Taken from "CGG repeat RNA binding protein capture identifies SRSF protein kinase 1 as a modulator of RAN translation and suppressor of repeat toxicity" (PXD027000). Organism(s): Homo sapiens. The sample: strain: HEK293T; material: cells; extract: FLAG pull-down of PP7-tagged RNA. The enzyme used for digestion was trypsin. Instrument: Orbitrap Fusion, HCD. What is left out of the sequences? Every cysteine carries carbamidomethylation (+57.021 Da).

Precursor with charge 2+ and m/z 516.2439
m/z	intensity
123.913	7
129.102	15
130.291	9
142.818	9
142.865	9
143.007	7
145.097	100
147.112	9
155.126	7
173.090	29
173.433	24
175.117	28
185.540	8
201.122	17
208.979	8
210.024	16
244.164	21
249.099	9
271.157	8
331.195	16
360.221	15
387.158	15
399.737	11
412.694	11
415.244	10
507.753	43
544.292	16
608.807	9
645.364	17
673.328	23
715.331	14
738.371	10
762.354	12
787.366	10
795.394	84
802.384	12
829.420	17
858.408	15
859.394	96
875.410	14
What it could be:
1) TAGEEEM[Oxidation]IK[Label:13C(6)15N(2)], 0.99
PTMs: oxidation on M7 and a heavy SILAC label on K9; Chemical formula: C35[13C]6H70N8[15N]2O18S; Monoisotopic mass: 1030.4732 Da; Precursor mass error: +0.0 ppm; Share of listed intensity explained: 48%; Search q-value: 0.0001
Peak assignments: y1 at 155.126, y3 at 415.244, y4 at 544.292, y5 at 673.328, y6 at 802.384, y7 at 859.394, b2 at 173.090, y6-CH4SO at 738.371, y7-CH4SO at 795.394, a2 at 145.097